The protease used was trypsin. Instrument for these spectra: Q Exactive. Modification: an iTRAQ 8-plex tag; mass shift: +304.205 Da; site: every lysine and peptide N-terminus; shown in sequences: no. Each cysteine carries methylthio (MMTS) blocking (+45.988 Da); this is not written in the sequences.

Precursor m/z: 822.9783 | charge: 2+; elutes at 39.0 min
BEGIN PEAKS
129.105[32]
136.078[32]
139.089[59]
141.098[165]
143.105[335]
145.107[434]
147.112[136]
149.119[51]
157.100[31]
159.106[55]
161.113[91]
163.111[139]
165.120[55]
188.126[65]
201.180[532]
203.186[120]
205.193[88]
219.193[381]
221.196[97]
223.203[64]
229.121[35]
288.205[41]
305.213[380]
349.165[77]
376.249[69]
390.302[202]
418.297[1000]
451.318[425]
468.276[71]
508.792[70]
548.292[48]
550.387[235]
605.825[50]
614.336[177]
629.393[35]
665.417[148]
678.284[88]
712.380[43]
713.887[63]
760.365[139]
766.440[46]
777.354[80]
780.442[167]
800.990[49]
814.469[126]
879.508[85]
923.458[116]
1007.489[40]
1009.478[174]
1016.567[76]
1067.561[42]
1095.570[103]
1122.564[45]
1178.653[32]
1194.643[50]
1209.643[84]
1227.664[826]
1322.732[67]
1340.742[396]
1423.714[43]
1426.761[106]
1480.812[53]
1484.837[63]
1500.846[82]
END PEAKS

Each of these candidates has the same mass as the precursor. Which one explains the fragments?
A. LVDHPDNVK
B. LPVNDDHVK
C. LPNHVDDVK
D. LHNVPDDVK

Candidate C, LPNHVDDVK.

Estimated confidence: 0.99
Explained peaks: 451.318 y1, 550.387 y2, 665.417 y3, 780.442 y4, 879.508 y5, 1016.567 y6, 508.792 y6²⁺, 1227.664 y8, 614.336 y8²⁺, 418.297 b1, 629.393 b3, 1095.570 b7, 548.292 b7²⁺, 1194.643 b8, 1209.643 y8-H2O, 605.825 y8-NH3²⁺, 390.302 a1, 814.469 p-NH3²⁺, 349.165 PNH internal, 678.284 PNHVDD internal, 305.213 intact tag